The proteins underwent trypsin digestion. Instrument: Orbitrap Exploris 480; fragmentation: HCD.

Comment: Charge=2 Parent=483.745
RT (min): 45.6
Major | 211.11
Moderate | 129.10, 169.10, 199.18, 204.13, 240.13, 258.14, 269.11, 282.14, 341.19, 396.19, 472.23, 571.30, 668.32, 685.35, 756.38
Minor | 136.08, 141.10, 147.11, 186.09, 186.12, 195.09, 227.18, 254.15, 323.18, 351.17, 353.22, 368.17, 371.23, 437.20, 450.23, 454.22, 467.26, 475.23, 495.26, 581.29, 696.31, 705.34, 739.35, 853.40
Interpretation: LN(-nh3)ANVMHGK
Posterior probability: 0.75
Competing matches: none in contention
Ion assignments: y1-18 (129.10); y1 (147.11); int AN (186.09); y2-18 (186.12); int HG (195.09); y2 (204.13); b2 (211.11); a3 (254.15); int MH (269.11); b3 (282.14); y3-18 (323.18); y3 (341.19); int VMH (368.17); b4 (396.19); y4-18 (454.22); a5 (467.26); y4 (472.23); prec-17^2 (475.23); b5 (495.26); y5 (571.30); y6-17 (668.32); y6 (685.35); y7-17 (739.35); y7 (756.38); y8 (853.40)